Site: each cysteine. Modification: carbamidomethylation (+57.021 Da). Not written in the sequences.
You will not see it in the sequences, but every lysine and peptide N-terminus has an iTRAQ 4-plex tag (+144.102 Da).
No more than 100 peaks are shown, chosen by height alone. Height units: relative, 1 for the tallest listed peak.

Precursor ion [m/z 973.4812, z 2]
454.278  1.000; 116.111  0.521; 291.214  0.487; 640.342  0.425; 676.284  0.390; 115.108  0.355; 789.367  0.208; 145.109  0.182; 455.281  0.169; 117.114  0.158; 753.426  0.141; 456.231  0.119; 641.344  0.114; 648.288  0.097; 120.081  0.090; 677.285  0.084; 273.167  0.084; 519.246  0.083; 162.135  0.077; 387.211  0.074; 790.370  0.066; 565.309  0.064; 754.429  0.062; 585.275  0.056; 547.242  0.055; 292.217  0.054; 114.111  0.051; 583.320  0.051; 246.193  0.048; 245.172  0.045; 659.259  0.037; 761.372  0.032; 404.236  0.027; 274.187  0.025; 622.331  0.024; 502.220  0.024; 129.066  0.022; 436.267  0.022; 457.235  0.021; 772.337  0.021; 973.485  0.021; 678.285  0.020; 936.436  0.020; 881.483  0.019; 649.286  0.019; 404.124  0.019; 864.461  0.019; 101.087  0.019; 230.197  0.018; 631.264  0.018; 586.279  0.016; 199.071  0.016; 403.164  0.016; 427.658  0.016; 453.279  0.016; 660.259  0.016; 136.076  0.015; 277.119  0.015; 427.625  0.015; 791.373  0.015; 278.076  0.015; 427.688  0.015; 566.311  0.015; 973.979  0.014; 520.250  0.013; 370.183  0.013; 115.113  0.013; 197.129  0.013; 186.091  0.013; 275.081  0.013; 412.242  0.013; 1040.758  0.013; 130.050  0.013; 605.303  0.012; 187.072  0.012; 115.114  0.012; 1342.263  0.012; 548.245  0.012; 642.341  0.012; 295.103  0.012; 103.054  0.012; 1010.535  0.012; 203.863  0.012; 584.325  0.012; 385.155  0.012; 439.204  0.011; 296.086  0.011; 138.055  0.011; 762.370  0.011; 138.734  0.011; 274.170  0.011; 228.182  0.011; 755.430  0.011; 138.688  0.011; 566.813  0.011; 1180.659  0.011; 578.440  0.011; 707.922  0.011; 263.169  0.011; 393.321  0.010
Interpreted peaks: {"291.214": "y1", "454.278": "y2", "583.320": "y3", "640.342": "y4", "753.426": "y5", "881.483": "y6", "1010.535": "y7", "273.167": "b1", "387.211": "b2", "547.242": "b3", "676.284": "b4", "789.367": "b5", "936.436": "b6", "274.187": "y1-NH3", "436.267": "y2-H2O", "565.309": "y3-H2O", "622.331": "y4-H2O", "864.461": "y6-NH3", "370.183": "b2-NH3", "659.259": "b4-NH3", "772.337": "b5-NH3", "245.172": "a1", "519.246": "a3", "648.288": "a4", "761.372": "a5", "973.485": "p 2+", "187.072": "GE internal", "275.081": "NC internal", "277.119": "FE internal", "385.155": "CEL-H2O internal", "403.164": "CEL internal", "404.124": "NCE internal", "120.081": "imm F", "136.076": "imm Y", "145.109": "whole tag", "114.111": "tag reporter", "115.108": "tag reporter", "115.113": "tag reporter", "115.114": "tag reporter", "116.111": "tag reporter", "117.114": "tag reporter", "274.170": "b1 13C", "292.217": "y1 13C", "455.281": "y2 13C", "520.250": "a3 13C", "548.245": "b3 13C", "566.311": "y3-H2O 13C", "584.325": "y3 13C", "641.344": "y4 13C", "649.286": "a4 13C", "660.259": "b4-NH3 13C", "677.285": "b4 13C", "678.285": "b4 13C2", "754.429": "y5 13C", "755.430": "y5 13C2", "762.370": "a5 13C", "790.370": "b5 13C", "791.373": "b5 13C2", "973.979": "p 2+ 13C"}
Putative peptide: QNCELFEQLGEYK - 99%
Modifications: only the fixed ones
Molecular formula: C80[13C]6H132N20[15N]2O27S
Monoisotopic mass: 1944.9495 Da
Mass error: -0.8 ppm
Explained intensity: 87%
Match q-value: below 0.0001
Taxon: Homo sapiens
Measured neutral mass: 1944.948 Da
Order taken from the database: none

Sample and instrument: The sample was obtained from Homo sapiens. Conditions of this sample: material: brain vessel tissue; groups in itraq mix: control and three intracranial aneurysm subgroups (pooled). Protease: trypsin. Fragmentation: HCD; instrument: LTQ Orbitrap.